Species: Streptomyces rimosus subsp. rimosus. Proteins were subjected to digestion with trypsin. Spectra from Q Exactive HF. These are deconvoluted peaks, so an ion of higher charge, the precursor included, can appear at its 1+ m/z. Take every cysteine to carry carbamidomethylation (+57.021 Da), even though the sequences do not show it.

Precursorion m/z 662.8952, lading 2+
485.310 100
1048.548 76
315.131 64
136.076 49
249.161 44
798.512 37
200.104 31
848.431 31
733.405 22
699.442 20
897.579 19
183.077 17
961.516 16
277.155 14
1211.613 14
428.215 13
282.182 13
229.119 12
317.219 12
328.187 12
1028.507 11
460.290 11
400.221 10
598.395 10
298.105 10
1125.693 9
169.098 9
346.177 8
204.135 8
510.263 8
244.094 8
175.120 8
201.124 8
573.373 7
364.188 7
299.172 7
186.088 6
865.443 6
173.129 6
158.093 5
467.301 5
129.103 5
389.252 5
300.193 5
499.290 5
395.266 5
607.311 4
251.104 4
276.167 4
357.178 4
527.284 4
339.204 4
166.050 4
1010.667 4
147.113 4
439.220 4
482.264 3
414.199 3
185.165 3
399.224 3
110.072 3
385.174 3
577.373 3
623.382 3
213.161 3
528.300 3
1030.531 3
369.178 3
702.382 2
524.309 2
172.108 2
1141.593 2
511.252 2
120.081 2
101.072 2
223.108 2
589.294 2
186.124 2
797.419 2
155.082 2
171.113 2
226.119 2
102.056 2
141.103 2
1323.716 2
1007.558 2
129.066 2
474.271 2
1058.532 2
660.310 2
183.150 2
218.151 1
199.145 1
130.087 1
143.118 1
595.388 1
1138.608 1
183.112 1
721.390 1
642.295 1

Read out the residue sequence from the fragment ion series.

Since the precursor at m/z 662.8952 has charge 2+, its neutral mass is 1323.776 Da.

y series from the C-terminal end, starting value H2O + H+ (19.018):
y1 147.113: +128.095 = K
y2 204.135: +57.022 = G
y3 317.219: +113.084 = L/I
y5 485.310: +168.091 = a gap, perhaps A + P
y6 598.395: +113.085 = L/I
y7 699.442: +101.047 = T
y8 798.512: +99.070 = V
y9 897.579: +99.067 = V
y10 1010.667: +113.088 = L/I
y11 1125.693: +115.026 = D
Interval from the last y ion to the full peptide (MH+): 199.09 = a gap, perhaps A + Q

Here is the b series, read from the N-terminus and starting from a proton (1.007):
b2 200.104: +199.097 = a gap, perhaps A + Q
b3 315.131: +115.027 = D
b4 428.215: +113.084 = L/I
b5 527.284: +99.069 = V

Combined: {199.097}DLVVTL{168.091}LGK. These steps give only the mass of each gap. Mass does not tell L from I, so L stands for either.

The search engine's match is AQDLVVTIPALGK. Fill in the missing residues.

199.097 Da is AQ, whose residues add up to 199.096.
168.091 Da is PA, whose residues add up to 168.090.
Peptide mass: 1323.776 Da (calculated).

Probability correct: 99%
Fragment matches: {"y1": 147.113, "y2": 204.135, "y3": 317.219, "y5": 485.310, "y6": 598.395, "y7": 699.442, "y8": 798.512, "y9": 897.579, "y10": 1010.667, "y11": 1125.693, "b2": 200.104, "b3": 315.131, "b4": 428.215, "b5": 527.284, "y1-H2O": 129.103, "y1-NH3": 130.087, "y2-H2O": 186.124, "y3-NH3": 300.193, "b2-NH3": 183.077, "b3-NH3": 298.105, "b5-NH3": 510.263, "a2": 172.108, "a4": 400.221, "a5": 499.290, "internal PA-CO": 141.103, "internal LG-CO": 143.118, "internal PA": 169.098, "internal LG": 171.113, "internal VT-CO": 173.129, "internal VT-H2O": 183.112, "internal LV-CO": 185.165, "internal VV": 199.145, "internal VT": 201.124, "internal LV": 213.161, "internal DL": 229.119, "internal QD": 244.094, "internal IPA": 282.182, "internal DLV": 328.187, "internal PALG": 339.204, "internal QDL": 357.178, "internal IPAL": 395.266, "immonium Q": 101.072}